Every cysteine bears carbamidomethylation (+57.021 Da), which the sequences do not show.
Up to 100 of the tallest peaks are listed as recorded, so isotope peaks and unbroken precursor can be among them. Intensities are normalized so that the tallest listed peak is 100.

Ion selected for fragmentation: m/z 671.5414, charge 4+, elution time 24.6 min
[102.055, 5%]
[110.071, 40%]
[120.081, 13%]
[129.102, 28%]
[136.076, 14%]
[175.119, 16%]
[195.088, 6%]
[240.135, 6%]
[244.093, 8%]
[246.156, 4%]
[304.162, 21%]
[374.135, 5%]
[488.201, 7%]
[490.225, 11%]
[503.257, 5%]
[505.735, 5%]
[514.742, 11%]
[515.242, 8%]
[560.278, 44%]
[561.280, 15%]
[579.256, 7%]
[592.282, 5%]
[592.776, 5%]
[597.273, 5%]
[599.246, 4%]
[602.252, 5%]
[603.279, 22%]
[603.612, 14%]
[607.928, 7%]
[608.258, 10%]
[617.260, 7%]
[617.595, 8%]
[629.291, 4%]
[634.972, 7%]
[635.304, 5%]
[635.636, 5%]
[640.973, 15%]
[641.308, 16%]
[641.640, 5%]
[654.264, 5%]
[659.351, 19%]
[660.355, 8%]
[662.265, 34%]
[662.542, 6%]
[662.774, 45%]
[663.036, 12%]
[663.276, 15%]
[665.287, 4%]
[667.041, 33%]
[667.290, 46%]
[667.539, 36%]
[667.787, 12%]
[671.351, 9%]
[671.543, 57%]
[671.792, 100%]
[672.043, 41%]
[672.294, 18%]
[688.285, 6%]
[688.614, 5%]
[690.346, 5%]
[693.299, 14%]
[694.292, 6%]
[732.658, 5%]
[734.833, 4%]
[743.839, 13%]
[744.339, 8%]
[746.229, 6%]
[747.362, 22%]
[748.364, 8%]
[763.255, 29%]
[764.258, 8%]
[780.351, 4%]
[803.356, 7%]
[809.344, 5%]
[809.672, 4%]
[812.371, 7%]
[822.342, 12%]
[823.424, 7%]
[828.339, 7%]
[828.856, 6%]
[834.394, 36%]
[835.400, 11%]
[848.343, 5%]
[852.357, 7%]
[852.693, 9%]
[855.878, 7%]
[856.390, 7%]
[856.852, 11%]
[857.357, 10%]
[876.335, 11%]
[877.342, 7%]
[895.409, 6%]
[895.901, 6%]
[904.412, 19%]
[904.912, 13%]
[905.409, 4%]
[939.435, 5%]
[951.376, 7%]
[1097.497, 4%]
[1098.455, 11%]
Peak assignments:
175.119,y1
304.162,y2
490.225,y4
690.346,y6
747.362,y7
834.394,y8
514.742,y10++
743.839,y14++
812.371,y15++
855.878,y16++
904.412,y17++
603.279,y17+++
640.973,y18+++
732.658,y20+++
809.344,y22+++
852.357,y23+++
488.201,b4
763.255,b6
876.335,b7
599.246,b10++
828.339,b14++
856.852,b15++
617.260,b16+++
694.292,b19+++
505.735,y10-H2O++
734.833,y14-H2O++
895.409,y17-H2O++
240.135,b2-H2O
746.229,b6-NH3
848.343,b15-NH3++
667.041,prec-H2O++++
667.290,prec-NH3++++
671.543,prec++++
195.088,GH internal
102.055,imm E
110.071,imm H
515.242,y10++ M+1
603.612,y17+++ M+1
617.595,b16+++ M+1
641.308,y18+++ M+1
641.640,y18+++ M+2
667.539,prec-NH3++++ M+1
667.787,prec-NH3++++ M+2
671.792,prec++++ M+1
672.043,prec++++ M+2
672.294,prec++++ M+3
744.339,y14++ M+1
748.364,y7 M+1
764.258,b6 M+1
809.672,y22+++ M+1
835.400,y8 M+1
852.693,y23+++ M+1
857.357,b15++ M+1
877.342,b7 M+1
904.912,y17++ M+1
905.409,y17++ M+2
Putative IDs: {"KEDDCDLPSHTELN[Deamidated]GHSGSLGEER": "99%"}
Mods: deamidation on N14 | Calculated mass: 2682.1464 Da | Mass error: -3.7 ppm | Intensity explained: 65% | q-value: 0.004 | Observed mass: 2682.136 Da | Order not shown by the fragments: C5-D6, T11-N14, G21-E22

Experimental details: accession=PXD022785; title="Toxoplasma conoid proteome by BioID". Source species: Toxoplasma gondii RH. Sample conditions: strain: RH Δku80 TATi; material: tachyzoites; treatment: biotin; dose: 150 µM; time: 24 h; medium: ED1 medium in human foreskin fibroblasts; extract: streptavidin pulldown. Proteins were proteolysed with trypsin. Source instrument: Q Exactive.